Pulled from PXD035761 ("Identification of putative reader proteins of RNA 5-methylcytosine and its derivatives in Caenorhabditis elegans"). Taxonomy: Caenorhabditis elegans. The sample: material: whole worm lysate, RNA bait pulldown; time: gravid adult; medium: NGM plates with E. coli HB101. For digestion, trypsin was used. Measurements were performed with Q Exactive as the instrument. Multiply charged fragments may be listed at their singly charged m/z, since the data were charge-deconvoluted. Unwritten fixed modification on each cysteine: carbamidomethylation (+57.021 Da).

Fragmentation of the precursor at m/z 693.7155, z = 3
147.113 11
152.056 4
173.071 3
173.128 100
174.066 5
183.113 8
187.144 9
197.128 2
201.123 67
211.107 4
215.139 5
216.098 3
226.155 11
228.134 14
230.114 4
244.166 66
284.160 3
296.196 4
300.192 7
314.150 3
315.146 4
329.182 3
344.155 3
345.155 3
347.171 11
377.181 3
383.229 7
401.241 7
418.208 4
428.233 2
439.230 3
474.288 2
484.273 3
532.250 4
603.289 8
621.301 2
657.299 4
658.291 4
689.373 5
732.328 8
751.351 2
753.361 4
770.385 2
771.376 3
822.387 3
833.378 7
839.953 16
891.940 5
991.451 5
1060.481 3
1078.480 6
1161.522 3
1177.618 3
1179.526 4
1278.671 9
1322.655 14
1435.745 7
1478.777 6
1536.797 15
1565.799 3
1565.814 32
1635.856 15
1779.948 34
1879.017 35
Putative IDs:
* TVVTLSTVTDDARLYTVPK: 99%
Elemental formula: C92H155N23O31; Calculated monoisotopic mass: 2078.1259 Da; Matched intensity: 69%; Bond coverage: 12 of 18; Source protein: Large ribosomal subunit protein eL18 (rpl-18, O45946); Residues: 79-97; Organism: Caenorhabditis elegans; Order taken from the database: T1-V2, A12-Y15, T16-V17
Peak annotations: y1 at 147.11, a2 at 173.13, b2-H2O at 183.11, int. TL-CO at 187.14, int. VP at 197.13, b2 at 201.12, int. TL at 215.14, y2-H2O at 226.16, y2 at 244.17, b3 at 300.19, b4-H2O at 383.23, b4 at 401.24, y8^2 at 474.29, y12^2 at 689.37, y15^2 at 839.95, y10 at 1177.62, y11 at 1278.67, y13 at 1478.78, y14 at 1565.81, b15 at 1635.86, y16 at 1779.95, y17 at 1879.02